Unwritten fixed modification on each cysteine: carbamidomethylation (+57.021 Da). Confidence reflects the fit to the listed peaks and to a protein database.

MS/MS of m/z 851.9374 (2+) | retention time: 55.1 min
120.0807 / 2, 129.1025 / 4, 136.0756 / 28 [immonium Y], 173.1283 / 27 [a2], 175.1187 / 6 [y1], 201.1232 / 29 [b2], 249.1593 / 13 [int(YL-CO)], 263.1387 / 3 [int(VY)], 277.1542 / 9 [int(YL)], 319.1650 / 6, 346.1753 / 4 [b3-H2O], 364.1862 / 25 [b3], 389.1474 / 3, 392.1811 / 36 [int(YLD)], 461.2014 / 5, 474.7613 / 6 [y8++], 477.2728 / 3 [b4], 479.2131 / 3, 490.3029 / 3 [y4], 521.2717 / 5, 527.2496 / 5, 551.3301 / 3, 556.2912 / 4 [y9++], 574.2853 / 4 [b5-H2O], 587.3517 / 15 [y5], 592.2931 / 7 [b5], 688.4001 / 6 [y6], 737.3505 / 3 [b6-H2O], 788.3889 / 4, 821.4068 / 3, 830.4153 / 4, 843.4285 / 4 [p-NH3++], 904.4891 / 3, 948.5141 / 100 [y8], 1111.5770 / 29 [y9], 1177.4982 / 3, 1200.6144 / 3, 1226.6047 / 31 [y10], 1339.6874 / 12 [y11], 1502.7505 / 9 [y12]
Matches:
* TVYLDYPYTPTTLR, near certain
Formula: C80H119N17O24
Calculated monoisotopic mass: 1701.8614 Da
Precursor error: -0.7 ppm
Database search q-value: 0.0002
Protein's organism: Psylliodes chrysocephalus
Measured neutral mass: 1701.860 Da
Residues whose order the peaks leave open: T1-V2, P7-Y8, T11-L13

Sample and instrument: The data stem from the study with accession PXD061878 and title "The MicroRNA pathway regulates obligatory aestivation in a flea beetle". Species: Psylliodes chrysocephalus. Experimental condition: material: whole body, adult females (pool of 4). The peptides come from proteins digested with trypsin. The instrument was Q Exactive, and the fragmentation method was HCD.